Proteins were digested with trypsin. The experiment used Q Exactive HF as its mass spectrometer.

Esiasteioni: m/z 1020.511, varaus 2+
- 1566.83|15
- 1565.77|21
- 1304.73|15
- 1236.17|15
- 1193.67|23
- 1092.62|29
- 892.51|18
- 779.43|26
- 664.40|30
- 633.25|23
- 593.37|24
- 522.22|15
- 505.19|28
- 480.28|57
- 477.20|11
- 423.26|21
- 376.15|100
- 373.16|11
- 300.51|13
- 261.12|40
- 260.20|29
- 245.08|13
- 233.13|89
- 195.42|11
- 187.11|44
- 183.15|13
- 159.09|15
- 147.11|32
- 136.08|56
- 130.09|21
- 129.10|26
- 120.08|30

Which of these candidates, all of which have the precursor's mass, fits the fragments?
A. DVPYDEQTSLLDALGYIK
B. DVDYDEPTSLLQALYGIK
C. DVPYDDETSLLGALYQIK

Pick A, DVPYDEQTSLLDALGYIK. How many b and y ions does each candidate match? 10 for A, 5 for B and 3 for C.

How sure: 99%
Assignments: [(376.15, "int PYD"), (233.13, "int PY-CO"), (480.28, "y4"), (136.08, "Y immonium"), (187.11, "a2"), (261.12, "int PY"), (147.11, "y1"), (664.40, "y6"), (1092.62, "y10"), (260.20, "y2"), (505.19, "int PYDE"), (129.10, "y1-H2O"), (779.43, "y7"), (593.37, "y5"), (633.25, "int PYDEQ"), (1193.67, "y11"), (423.26, "y3"), (130.09, "y1-NH3"), (892.51, "y8"), (1304.73, "y12-NH3"), (245.08, "int DE")]